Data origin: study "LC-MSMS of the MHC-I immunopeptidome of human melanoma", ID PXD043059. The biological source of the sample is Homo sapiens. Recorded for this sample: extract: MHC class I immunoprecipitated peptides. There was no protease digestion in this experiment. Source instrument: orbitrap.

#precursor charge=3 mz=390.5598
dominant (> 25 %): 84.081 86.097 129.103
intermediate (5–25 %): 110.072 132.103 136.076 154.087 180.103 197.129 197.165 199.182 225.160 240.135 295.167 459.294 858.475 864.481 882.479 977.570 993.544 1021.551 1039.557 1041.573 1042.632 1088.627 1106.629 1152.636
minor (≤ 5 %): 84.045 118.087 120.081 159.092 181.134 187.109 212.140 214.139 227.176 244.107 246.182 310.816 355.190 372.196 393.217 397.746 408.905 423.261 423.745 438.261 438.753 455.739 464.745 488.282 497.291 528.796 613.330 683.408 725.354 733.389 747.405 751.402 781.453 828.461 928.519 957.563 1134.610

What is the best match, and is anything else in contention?
KLM(ox)EKTKYI (99%)

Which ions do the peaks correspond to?
y1+ (132.103); y2+ (295.167); y3+ (423.261); y6+ (781.453); y7++ (464.745); y8+ (1041.573); b6+ (747.405); b7++ (438.261); y7-CH4SO+ (864.481); y7-H2O++ (455.739); y8-CH4SO+ (977.570); b2-NH3+ (225.160); b3-NH3+ (372.196); b6-CH4SO+ (683.408); b7-NH3+ (858.475); b8-NH3+ (1021.551); int TKY (393.217); immonium E-H2O (84.045); immonium K-NH3 (84.081); immonium L/I (86.097); immonium Y (136.076)

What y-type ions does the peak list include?
y1, y2, y3, y6, y7 and y8.

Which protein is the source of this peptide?
Transcription intermediary factor 1-alpha (TRIM24, O15164), residues 276 to 284.